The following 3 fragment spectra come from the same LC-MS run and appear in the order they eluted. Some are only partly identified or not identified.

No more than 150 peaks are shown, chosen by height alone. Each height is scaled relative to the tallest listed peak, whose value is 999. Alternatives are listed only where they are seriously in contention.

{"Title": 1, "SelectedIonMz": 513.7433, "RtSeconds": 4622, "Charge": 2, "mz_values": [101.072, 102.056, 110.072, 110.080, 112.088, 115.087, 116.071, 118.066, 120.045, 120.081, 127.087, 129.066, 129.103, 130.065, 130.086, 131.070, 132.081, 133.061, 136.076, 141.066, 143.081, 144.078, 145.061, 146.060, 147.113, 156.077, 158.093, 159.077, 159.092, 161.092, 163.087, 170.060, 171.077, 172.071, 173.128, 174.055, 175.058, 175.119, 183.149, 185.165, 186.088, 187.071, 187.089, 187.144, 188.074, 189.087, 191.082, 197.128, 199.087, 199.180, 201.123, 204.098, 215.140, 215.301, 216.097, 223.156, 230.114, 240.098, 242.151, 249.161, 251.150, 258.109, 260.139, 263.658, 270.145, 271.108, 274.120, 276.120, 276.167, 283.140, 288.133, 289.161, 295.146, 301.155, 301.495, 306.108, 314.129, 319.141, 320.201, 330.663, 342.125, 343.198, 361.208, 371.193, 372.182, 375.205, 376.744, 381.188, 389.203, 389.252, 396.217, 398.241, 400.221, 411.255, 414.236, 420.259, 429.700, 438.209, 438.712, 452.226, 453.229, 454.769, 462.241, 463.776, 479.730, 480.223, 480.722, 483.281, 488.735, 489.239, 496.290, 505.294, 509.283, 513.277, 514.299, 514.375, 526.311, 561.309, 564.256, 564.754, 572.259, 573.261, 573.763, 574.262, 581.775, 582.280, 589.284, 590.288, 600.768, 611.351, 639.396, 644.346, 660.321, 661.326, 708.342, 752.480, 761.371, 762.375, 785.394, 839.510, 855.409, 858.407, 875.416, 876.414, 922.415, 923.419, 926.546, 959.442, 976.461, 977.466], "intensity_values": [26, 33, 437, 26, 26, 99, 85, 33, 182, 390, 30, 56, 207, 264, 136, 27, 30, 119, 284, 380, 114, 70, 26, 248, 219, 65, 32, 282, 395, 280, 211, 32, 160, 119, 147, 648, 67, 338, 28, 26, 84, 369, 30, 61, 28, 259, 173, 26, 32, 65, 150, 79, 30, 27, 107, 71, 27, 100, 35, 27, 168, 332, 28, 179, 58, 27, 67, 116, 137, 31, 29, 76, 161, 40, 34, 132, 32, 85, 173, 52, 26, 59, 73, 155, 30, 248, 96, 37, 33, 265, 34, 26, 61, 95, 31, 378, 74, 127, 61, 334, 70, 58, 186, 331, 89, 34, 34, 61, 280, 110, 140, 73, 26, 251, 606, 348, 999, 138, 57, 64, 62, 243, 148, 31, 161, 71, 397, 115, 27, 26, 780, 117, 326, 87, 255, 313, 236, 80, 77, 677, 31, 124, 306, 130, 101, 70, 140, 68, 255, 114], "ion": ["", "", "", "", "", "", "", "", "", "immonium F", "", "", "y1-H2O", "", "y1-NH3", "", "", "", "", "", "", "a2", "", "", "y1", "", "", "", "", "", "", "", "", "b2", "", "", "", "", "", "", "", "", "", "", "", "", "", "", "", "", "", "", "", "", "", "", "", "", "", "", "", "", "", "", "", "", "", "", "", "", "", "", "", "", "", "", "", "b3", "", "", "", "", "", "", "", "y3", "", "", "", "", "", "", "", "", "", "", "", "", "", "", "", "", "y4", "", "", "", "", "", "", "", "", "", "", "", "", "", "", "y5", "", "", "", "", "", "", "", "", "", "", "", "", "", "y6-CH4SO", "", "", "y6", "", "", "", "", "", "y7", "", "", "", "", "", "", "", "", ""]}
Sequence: NGFM(ox)VSPMK [80%]

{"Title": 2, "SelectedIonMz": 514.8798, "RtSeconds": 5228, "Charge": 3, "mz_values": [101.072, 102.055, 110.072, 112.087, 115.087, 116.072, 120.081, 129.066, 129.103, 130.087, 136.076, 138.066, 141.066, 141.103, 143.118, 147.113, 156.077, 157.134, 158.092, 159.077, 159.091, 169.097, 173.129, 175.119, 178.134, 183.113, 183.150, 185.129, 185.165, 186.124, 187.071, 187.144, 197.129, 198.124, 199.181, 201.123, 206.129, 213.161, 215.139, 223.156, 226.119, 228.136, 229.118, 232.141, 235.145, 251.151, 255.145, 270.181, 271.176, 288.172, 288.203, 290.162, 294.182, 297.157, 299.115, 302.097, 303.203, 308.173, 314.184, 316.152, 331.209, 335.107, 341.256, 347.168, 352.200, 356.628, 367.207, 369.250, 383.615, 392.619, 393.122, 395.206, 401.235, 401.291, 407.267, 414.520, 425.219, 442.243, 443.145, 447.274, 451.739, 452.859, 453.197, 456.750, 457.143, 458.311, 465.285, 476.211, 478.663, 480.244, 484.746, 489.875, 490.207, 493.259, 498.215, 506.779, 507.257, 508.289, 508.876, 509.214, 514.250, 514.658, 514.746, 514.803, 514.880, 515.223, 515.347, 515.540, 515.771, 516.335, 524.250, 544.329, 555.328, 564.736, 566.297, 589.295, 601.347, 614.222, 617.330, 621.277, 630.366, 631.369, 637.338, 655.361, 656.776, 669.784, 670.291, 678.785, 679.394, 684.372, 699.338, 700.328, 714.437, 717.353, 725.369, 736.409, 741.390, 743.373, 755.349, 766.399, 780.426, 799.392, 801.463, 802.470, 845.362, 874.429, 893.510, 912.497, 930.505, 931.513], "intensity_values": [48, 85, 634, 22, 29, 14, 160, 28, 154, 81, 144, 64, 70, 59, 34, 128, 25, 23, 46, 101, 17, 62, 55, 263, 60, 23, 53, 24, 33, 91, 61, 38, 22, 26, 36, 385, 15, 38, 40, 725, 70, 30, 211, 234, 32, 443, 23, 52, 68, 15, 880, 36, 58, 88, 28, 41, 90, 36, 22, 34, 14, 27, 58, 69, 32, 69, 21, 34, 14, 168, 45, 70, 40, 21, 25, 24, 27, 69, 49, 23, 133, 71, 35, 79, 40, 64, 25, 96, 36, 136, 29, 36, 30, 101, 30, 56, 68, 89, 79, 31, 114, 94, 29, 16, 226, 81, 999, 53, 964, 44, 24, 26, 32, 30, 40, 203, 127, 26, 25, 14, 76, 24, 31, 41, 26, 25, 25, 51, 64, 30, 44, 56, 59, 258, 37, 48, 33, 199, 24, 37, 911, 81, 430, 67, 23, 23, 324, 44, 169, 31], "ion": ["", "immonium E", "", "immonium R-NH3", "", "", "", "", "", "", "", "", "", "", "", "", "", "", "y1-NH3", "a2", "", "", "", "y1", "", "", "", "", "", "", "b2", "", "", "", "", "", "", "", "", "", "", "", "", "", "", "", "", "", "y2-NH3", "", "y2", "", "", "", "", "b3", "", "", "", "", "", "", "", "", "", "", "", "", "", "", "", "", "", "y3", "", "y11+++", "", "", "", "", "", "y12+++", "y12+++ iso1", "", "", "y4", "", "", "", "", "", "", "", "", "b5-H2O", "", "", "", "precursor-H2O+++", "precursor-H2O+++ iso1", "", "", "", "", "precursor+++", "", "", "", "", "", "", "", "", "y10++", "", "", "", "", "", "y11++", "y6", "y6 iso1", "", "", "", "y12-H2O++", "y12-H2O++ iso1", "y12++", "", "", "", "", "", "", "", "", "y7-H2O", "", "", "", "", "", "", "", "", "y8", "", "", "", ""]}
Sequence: GEDLTDDEDGGIIR, carrying a calcium ion in place of two protons (+37.947 Da) at an undetermined site [90%]

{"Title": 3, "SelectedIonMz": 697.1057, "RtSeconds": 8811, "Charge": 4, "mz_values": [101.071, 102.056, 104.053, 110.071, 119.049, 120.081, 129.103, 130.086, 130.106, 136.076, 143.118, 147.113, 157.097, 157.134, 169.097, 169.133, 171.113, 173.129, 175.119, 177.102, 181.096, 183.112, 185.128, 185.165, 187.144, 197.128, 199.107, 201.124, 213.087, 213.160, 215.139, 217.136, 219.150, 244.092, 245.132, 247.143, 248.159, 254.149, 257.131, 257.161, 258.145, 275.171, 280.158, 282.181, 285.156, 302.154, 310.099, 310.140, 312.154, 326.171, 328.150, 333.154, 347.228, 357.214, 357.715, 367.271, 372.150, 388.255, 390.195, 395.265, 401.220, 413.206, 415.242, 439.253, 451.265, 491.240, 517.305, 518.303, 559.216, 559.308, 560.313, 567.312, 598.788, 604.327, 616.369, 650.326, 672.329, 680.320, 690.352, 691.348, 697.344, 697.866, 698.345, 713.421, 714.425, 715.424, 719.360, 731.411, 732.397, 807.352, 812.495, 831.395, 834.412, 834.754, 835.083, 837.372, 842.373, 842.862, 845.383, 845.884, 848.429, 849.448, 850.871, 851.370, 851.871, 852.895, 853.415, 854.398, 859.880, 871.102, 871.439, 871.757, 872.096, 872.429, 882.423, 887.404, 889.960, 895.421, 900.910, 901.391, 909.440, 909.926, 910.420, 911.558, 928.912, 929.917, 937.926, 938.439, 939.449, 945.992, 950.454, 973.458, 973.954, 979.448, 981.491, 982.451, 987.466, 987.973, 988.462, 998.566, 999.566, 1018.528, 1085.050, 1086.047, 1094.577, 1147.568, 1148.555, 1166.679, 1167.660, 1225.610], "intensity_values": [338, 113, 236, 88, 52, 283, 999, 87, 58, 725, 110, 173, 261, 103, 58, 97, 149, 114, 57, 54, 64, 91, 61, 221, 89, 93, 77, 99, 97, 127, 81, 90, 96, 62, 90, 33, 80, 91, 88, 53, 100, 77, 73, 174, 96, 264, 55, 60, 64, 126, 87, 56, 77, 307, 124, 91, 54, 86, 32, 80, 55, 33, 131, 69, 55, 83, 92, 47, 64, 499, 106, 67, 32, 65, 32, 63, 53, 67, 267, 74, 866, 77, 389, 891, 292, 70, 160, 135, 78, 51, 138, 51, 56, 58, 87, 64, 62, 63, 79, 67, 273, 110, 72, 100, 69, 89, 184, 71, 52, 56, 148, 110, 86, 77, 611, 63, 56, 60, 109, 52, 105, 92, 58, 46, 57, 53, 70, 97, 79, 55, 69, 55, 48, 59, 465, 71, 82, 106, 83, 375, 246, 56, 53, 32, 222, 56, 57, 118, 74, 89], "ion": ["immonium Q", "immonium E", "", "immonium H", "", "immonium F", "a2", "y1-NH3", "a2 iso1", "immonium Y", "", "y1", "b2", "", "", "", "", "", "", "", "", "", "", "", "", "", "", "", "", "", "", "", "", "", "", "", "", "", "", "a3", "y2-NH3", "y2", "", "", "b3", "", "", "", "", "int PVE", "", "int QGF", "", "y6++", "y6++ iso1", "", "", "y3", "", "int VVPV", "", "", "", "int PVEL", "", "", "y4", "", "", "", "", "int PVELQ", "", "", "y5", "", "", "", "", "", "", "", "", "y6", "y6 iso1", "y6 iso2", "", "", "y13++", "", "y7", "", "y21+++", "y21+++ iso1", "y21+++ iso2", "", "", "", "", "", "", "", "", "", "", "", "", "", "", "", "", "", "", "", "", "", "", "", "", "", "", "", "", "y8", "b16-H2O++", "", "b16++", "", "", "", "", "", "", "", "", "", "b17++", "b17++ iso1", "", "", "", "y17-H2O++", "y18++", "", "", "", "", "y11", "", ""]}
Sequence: GVQGFQDYIEK(cam)HC(cam)PSAVVPVELQK [30%] / GVQGFQDYIEKH(cam)C(cam)PSAVVPVELQK [5%]

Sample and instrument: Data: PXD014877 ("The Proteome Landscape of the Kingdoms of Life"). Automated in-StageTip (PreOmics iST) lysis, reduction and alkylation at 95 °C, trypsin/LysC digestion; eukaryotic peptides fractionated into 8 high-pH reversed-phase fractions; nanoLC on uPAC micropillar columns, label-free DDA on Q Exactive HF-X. Sample details: organism: Gallus gallus; fraction: high-pH fraction 7. Digestion enzyme: trypsin. Fragmentation: HCD.